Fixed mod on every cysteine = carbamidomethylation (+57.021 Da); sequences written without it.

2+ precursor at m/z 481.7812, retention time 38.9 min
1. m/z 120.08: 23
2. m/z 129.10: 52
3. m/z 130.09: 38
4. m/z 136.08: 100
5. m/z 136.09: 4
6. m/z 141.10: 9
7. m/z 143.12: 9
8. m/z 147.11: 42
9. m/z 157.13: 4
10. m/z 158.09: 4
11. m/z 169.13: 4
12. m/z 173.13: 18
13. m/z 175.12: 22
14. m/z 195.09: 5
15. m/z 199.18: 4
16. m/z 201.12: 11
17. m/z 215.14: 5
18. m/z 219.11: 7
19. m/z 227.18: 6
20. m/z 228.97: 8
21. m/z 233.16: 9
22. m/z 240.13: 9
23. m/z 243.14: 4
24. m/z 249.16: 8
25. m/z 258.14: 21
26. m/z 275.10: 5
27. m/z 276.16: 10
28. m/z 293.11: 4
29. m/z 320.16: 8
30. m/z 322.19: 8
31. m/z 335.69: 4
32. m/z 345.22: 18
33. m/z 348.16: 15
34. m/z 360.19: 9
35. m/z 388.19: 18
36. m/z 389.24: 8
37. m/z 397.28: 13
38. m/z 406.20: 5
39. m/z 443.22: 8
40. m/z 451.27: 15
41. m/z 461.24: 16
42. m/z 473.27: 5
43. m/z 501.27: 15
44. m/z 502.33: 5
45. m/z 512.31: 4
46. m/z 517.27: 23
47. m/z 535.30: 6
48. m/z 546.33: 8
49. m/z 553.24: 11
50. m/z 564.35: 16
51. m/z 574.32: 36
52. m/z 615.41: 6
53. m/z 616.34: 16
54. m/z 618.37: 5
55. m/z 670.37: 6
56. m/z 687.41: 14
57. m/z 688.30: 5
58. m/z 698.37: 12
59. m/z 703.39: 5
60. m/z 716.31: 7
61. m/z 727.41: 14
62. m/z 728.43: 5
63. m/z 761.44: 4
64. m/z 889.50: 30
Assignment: TVM[Oxidation]LILEK
Match confidence: 99%
Not ruled out: -
Modified residues: oxidation on M3; Formula: C43H79N9O13S; Theoretical neutral mass: 961.5518 Da; Precursor error: -4.1 ppm; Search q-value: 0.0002; Stretches of unproven order: T1-V2
Fragment matches: 129.10: y1-H2O, 130.09: y1-NH3, 147.11: y1, 173.13: a2, 201.12: b2, 258.14: y2-H2O, 276.16: y2, 320.16: a3, 348.16: b3, 360.19: internal VM[Oxidation]L, 389.24: y3, 461.24: b4, 473.27: p-NH3++, 502.33: y4, 546.33: a5, 574.32: b5, 615.41: y5, 687.41: b6
Likely co-fragmented peptide: HGATEGYYIYLR (3+), giving 175.12: y1, 195.09: b2, 451.27: y3, 553.24: b6, 564.35: y4, 727.41: y5

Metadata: Sample conditions: organism: Metallosphaera javensis; material: whole cells; treatment: none (host monoculture). The peptides result from digestion with trypsin. Tandem mass spectra were obtained on Orbitrap Exploris 480 by means of HCD fragmentation.